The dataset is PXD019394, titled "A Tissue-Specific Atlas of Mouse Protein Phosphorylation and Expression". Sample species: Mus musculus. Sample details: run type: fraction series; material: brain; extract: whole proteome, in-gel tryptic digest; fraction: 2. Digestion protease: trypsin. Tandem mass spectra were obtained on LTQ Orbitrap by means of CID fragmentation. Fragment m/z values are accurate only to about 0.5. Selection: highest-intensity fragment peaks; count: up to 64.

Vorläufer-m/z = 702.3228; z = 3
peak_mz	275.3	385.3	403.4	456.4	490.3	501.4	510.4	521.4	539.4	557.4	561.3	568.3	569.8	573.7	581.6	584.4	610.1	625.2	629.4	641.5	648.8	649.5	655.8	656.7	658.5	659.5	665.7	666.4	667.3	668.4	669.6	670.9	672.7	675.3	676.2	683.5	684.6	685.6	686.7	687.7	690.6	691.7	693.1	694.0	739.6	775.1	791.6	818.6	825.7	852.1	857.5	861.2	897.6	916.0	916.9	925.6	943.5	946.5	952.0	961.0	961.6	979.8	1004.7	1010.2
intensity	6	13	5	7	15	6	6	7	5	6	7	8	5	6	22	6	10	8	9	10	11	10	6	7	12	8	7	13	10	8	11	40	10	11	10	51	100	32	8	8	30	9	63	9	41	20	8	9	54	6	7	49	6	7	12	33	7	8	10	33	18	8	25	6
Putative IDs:
1. PSAEATAGGDVTQESGKEDAGK	very strong
Modifications: none
Precursor mass error: -4.3 ppm
Share of listed intensity explained: 34%
Cleavages seen: 11 of 21
Taxon: Mus musculus
Neutral mass: 2103.947 Da
Residues whose order the peaks leave open: G8-D10, V11-E14, S15-D19, A20-G21
Labelled peaks: 275.3 [y3]; 385.3 [b4]; 456.4 [b5]; 557.4 [b6]; 584.4 [b13-H2O²⁺]; 625.2 [y12²⁺]; 648.8 [b14-H2O²⁺]; 739.6 [y15²⁺]; 775.1 [y16²⁺]; 791.6 [y8]; 825.7 [y17²⁺]; 857.5 [b10]; 861.2 [y18²⁺]; 916.0 [b19²⁺]; 925.6 [y19²⁺]; 961.0 [y20²⁺]; 979.8 [b21²⁺]; 1004.7 [y21²⁺]